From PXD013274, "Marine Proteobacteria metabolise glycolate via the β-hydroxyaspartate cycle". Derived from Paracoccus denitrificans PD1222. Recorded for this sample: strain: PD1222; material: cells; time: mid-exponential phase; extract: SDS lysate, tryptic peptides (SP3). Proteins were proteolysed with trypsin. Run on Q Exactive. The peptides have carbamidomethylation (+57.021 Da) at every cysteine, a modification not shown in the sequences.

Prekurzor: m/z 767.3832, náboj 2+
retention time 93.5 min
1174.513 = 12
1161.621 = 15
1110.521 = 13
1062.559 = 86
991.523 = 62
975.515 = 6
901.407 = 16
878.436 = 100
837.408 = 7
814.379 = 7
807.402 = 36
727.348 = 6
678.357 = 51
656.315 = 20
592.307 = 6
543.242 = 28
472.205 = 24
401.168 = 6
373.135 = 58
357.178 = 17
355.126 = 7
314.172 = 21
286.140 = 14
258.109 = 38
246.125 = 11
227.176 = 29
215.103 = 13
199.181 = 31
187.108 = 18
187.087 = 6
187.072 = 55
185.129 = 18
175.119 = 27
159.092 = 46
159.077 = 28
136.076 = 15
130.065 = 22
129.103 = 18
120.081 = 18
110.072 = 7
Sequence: DAADVAIAEGFAVER
Estimated probability: 99%
Modifications: none
Monoisotopic mass: 1532.7471 Da
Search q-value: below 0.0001
Protein: Large ribosomal subunit protein bL9 (rplI, A1B0F6)
Position in protein: 97-111
Assigned peaks: 120.08 is imm(F) | 159.08 is a2 | 175.12 is y1 | 185.13 is internal AI | 187.07 is b2 | 187.11 is internal DV-CO | 215.10 is internal DV | 258.11 is b3 | 286.14 is internal ADV | 314.17 is internal IAE | 355.13 is b4-H2O | 357.18 is internal AADV | 373.14 is b4 | 472.21 is b5 | 543.24 is b6 | 678.36 is y6 | 807.40 is y7 | 878.44 is y8 | 991.52 is y9 | 1062.56 is y10 | 1161.62 is y11
Likely also present: ILISDVQGNAISWSSAGTM(+15.99)GFK [z=3] - 227.18 is b2 | 727.35 is y7 | 814.38 is y8 | 901.41 is y9 | 1174.51 is y11